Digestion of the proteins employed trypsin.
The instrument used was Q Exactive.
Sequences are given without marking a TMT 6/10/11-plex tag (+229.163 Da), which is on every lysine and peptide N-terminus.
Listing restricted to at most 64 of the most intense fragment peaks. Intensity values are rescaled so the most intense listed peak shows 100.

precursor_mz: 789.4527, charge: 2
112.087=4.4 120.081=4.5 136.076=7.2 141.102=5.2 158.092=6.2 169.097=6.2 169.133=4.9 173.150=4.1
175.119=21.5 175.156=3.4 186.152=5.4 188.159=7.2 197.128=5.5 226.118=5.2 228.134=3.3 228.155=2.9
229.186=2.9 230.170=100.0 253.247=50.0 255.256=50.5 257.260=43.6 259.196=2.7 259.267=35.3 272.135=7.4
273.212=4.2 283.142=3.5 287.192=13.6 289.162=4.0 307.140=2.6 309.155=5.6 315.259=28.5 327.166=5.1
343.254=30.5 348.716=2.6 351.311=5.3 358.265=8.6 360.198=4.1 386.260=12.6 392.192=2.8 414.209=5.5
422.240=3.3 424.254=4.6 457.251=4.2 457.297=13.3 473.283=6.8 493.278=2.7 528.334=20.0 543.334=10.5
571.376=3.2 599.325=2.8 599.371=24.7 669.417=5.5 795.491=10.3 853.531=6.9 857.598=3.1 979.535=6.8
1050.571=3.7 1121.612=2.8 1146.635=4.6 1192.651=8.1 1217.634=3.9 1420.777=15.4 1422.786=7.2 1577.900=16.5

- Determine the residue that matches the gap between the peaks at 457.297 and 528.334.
  Gap of 71.037 observed, consistent with residue mass 71.037 for alanine (A).

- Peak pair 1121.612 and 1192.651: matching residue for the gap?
  Gap 71.039: alanine (A), residue mass 71.037.

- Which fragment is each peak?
  y1 175.119
y8 979.535
y9 1050.571
y10 1121.612
y11 1192.651
b1 287.192
b2 386.260
b3 457.297
b4 528.334
b5 599.371
b7 795.491
y1-NH3 158.092
y3-NH3 392.192
a1 259.196
a2 358.265
a5 571.376
prec 1577.900
internal PVIN 424.254
immonium R-NH3 112.087
immonium F 120.081
immonium Y 136.076
cleaved tag 230.170

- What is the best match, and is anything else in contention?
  {"GVAAAPVINFYAR": "almost certain, 99%"}

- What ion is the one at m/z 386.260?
  m/z 386.260, ion b2, the first 2 residues (GV), charge 1+.